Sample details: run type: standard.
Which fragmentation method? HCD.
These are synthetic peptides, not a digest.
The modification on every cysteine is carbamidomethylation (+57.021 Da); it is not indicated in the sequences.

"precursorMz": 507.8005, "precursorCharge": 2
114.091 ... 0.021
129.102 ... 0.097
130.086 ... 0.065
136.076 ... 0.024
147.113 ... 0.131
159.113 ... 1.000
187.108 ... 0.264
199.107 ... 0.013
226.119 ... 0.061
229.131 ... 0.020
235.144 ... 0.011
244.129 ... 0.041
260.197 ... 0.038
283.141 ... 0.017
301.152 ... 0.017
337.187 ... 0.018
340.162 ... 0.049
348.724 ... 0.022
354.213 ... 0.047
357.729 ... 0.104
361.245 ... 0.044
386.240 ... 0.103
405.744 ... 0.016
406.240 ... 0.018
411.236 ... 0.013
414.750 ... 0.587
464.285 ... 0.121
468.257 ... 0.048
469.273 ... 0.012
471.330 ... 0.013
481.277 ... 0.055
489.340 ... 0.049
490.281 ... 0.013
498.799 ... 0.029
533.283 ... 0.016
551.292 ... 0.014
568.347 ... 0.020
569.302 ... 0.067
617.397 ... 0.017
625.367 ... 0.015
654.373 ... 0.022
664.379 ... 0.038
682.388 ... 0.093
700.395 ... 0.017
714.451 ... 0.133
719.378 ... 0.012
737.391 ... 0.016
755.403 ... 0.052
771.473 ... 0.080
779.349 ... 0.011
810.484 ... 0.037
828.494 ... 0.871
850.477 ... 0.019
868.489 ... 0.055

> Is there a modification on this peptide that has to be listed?
No, nothing to report.

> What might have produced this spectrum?
SVGGPQKTLK [very strong, 99%]

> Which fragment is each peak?
147.113,y(1)
260.197,y(2)
361.245,y(3)
489.340,y(4)
617.397,y(5)
714.451,y(6)
357.729,y(6)^2
771.473,y(7)
386.240,y(7)^2
828.494,y(8)
414.750,y(8)^2
464.285,y(9)^2
187.108,b(2)
244.129,b(3)
301.152,b(4)
755.403,b(8)
868.489,b(9)
129.102,y(1)-H2O
130.086,y(1)-NH3
471.330,y(4)-H2O
348.724,y(6)-H2O^2
810.484,y(8)-H2O
405.744,y(8)-H2O^2
406.240,y(8)-NH3^2
226.119,b(3)-H2O
283.141,b(4)-H2O
737.391,b(8)-H2O
850.477,b(9)-H2O
159.113,a(2)
498.799,prec-H2O^2
340.162,int GGPQ
354.213,int PQK
411.236,int GPQK
568.347,int PQKTL

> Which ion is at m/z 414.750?
mz=414.750; ion=y(8)^2; description=the last 8 residues (GGPQKTLK), charge 2+